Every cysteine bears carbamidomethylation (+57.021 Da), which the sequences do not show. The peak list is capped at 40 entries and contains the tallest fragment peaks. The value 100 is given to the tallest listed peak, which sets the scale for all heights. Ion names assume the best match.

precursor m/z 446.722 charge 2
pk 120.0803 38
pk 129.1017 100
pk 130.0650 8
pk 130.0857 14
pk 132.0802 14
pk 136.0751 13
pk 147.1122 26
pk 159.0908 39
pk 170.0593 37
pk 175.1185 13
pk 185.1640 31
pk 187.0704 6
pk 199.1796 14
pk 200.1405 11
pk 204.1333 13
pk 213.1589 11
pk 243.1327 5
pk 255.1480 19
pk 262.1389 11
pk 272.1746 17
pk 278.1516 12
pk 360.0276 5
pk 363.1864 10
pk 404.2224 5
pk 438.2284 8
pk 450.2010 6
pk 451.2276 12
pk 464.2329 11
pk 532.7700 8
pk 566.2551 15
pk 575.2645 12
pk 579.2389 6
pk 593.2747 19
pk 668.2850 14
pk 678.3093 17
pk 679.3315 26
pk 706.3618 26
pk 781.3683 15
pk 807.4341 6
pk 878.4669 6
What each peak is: y1 147.11, y2 262.14, y3 363.19, y4 464.23, y5 593.27, y6 706.36, y1-H2O 129.10, y1-NH3 130.09, y5-H2O 575.26, a2 272.17, imm(W) 159.09
Sequences that fit:
  WLETTDK (confidence 0.99)
Mods: none
Formula: C40H61N9O14
Explained intensity: 42%
Protein's organism: Fervidobacterium pennivorans
Measured neutral mass: 891.429 Da
Further peaks fit a co-eluting peptide: FKGEAKLDFER, 3+, precursor 447.24. Ions: y1 175.12, y3 451.23, y4 566.26, y6 807.43, y7 878.47

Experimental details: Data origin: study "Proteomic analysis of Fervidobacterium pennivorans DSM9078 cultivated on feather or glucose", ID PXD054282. The sample is from Fervidobacterium pennivorans DSM 9078. Conditions of this sample: strain: DSM 9078; genome: CP003260. The proteins were cleaved with trypsin. Tandem mass spectra were obtained on Orbitrap Exploris 480.